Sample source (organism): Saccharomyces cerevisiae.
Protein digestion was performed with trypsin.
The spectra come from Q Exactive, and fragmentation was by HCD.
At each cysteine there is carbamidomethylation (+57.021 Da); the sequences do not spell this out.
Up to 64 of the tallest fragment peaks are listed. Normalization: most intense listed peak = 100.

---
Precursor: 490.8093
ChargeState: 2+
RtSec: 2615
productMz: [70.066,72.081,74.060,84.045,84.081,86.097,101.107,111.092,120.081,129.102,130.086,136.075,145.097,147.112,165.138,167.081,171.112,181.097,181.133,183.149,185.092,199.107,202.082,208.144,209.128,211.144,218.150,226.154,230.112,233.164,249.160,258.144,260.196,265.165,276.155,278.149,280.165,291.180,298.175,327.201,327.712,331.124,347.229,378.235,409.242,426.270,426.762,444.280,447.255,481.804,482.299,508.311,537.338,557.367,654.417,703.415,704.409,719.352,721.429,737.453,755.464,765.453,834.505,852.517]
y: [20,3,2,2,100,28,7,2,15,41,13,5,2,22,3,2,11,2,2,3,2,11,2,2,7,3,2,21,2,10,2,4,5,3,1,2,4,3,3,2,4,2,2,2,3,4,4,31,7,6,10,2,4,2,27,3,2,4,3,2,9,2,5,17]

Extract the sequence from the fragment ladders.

From precursor m/z 490.8093 and charge 2+, the neutral mass comes to 979.604 Da.

From the C-terminus, the y series, with water plus one proton (19.018) as its origin:
y1 147.112: +128.094 = K
y2 260.196: +113.084 = L/I
y3 347.229: +87.033 = S
y4 444.280: +97.051 = P
y5 557.367: +113.087 = L/I
y6 654.417: +97.050 = P
y7 755.464: +101.047 = T
y8 852.517: +97.053 = P
Step from the final y ion to the whole peptide (MH+): 128.09 = K

From the N-terminus, the b series, with one proton (1.007) as its origin:
b2 226.154: +225.147 = maybe K + P; order not shown
b3 327.201: +101.047 = T
b5 537.338: +210.137 = maybe L/I + P; order not shown
b7 721.429: +184.091 = maybe P + S; order not shown
b8 834.505: +113.076 = L/I
How far from the last b ion to MH+ minus water? 128.10 = K

The peptide in the match is KPTPLPSLK, at 979.607 Da by calculation. The ladders do not distinguish L from I.

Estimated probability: 99%
Annotated peaks: Imm-P at 70.07; Imm-T at 74.06; Imm-K-NH3 at 84.08; Imm-L/I at 86.10; a1 at 101.11; y1-H2O at 129.10; y1-NH3 at 130.09; y1 at 147.11; internal PS-H2O at 167.08; internal PT-CO at 171.11; internal PT-H2O at 181.10; internal PL-CO at 183.15; internal PS at 185.09; internal PT at 199.11; b2-H2O at 208.14; b2-NH3 at 209.13; internal PL at 211.14; b2 at 226.15; y2 at 260.20; internal LPS-H2O at 280.17; internal LPS at 298.18; b3 at 327.20; y6²⁺ at 327.71; y3 at 347.23; y7²⁺ at 378.24; b8-NH3²⁺ at 409.24; y4-H2O at 426.27; y8²⁺ at 426.76; y4 at 444.28; precursor-H2O²⁺ at 481.80; precursor-NH3²⁺ at 482.30; internal PLPSL at 508.31; b5 at 537.34; y5 at 557.37; y6 at 654.42; b7-H2O at 703.42; b7 at 721.43; y7-H2O at 737.45; y7 at 755.46; b8 at 834.51; y8 at 852.52